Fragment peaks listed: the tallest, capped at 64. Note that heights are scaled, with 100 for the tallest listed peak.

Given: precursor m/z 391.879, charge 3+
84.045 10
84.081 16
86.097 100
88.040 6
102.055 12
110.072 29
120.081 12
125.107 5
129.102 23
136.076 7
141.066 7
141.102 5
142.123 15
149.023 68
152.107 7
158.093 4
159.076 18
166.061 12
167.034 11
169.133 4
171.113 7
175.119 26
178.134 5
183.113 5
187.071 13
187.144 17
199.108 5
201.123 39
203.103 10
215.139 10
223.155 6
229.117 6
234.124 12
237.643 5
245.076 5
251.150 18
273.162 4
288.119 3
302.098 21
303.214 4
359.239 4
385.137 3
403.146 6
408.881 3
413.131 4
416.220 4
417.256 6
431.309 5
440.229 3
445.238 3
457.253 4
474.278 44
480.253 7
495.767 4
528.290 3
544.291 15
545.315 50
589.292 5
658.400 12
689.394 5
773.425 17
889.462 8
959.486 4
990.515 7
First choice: LTGEDLAGGGKR
Match confidence: confident
Runners-up: none found
Monoisotopic mass: 1172.6149 Da | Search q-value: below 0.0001 | Source protein: glutamate--tRNA ligase (DPMN_099583, A0A9D4LF73) | Position in protein: 1052-1063 | Precursor neutral mass: 1172.615 Da | Stretches of unproven order: L1-T2, G3-E4
Annotation:
* 84.045 = imm E-H2O
* 84.081 = imm K-NH3
* 86.097 = imm L/I
* 88.040 = imm D
* 102.055 = imm E
* 158.093 = y1-NH3
* 175.119 = y1
* 187.144 = a2
* 215.139 = b2
* 237.643 = y5++
* 273.162 = y6++
* 288.119 = internal TGE
* 302.098 = internal GED
* 303.214 = y2
* 403.146 = internal TGED
* 417.256 = y4
* 457.253 = y5-NH3
* 474.278 = y5
* 480.253 = y10++
* 528.290 = y6-NH3
* 545.315 = y6
* 658.400 = y7
* 773.425 = y8
* 959.486 = y10

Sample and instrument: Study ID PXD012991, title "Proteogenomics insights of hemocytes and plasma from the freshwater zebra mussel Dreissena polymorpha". organism=Dreissena polymorpha. Proteolysis was carried out with trypsin. Tandem mass spectra were obtained on Q Exactive.